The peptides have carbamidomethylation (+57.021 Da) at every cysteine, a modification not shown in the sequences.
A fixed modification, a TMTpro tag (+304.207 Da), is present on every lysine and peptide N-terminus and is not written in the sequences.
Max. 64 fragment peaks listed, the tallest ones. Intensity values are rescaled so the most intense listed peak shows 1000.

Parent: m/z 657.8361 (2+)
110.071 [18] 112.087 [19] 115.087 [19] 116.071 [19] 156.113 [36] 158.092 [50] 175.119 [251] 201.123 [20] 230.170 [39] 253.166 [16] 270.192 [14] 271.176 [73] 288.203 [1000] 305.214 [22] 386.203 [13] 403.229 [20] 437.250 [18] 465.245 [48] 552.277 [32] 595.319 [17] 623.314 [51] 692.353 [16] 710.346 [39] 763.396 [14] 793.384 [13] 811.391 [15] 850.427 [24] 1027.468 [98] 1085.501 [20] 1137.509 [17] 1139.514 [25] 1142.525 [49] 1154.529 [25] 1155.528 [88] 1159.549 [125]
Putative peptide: CSASTTDLR
Assignment confidence: high, 99%
Formula: C46[13C]7H92N14[15N]2O20S | Theoretical neutral mass: 1313.6570 Da | Precursor mass error: +0.5 ppm | Cleavages seen: 8 of 8 | Organism: Homo sapiens | Observed mass: 1313.658 Da
Annotated peaks:
y1 175.119
y2 288.203
y3 403.229
y6 692.353
y7 763.396
y8 850.427
b1 465.245
b2 552.277
b3 623.314
b4 710.346
b5 811.391
b7 1027.468
y1-NH3 158.092
y2-H2O 270.192
y2-NH3 271.176
y3-NH3 386.203
b5-H2O 793.384
a1 437.250
a3 595.319
immonium R-NH3 112.087
intact tag 305.214

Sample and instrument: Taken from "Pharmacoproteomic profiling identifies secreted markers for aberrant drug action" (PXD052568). Sample: Homo sapiens. Protease used: trypsin.